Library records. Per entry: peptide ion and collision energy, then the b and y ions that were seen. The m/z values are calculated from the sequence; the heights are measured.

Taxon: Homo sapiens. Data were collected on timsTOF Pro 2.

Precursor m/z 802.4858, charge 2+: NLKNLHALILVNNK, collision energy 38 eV
261.156 97 y2+
356.229 100 b3+
375.199 100 y3+
470.272 81 b4+
474.267 44 y4+
583.356 92 b5+
587.351 59 y5+
700.435 33 y6+
720.415 36 b6+
791.452 88 b7+
813.519 81 y7+
884.556 74 y8+
1017.620 60 b9+
1021.615 71 y9+
1130.704 73 b10+
1134.699 37 y10+
1229.773 38 b11+
1248.742 32 y11+
1376.837 34 y12+

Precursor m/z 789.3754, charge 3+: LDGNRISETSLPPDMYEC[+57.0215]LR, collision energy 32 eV
443.225 88 b8++
537.265 52 b10++
542.234 28 y8++
577.276 86 y4+
590.760 100 y9++
593.807 79 b11++
642.333 13 b12++
647.302 76 y10++
669.368 12 b6+
748.373 57 b14++
871.380 12 y6+
905.921 28 y15++
986.407 58 y7+
1083.460 10 y8+
1096.504 57 b19++
1180.513 33 y9+
1186.606 61 b11+

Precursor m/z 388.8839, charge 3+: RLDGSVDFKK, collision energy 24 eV
270.192 10 b2+
275.208 18 y2+
318.689 16 y5++
362.205 16 y6++
385.219 25 b3+
422.276 23 y3+
442.241 38 b4+
529.273 100 b5+
537.303 37 y4+
628.341 12 b6+
636.372 13 y5+
723.404 7 y6+
743.368 24 b7+
780.425 11 y7+
890.437 2 b8+
895.452 7 y8+

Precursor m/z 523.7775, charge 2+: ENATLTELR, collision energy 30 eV
315.130 40 b3+
417.246 97 y3+
518.293 77 y4+
631.377 53 y5+
732.425 100 y6+
803.462 90 y7+
917.505 23 y8+

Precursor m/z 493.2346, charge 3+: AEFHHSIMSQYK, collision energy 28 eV
438.235 23 y3+
477.219 57 b8++
485.214 15 b4+
497.245 53 y8++
525.267 64 y4+
565.774 35 y9++
622.273 48 b5+
639.308 44 y10++
656.307 62 y5+
666.296 14 b11++
703.830 100 y11++
709.305 26 b6+
769.391 23 y6+
822.389 41 b7+
856.423 83 y7+
953.430 34 b8+
993.482 30 y8+
1040.462 28 b9+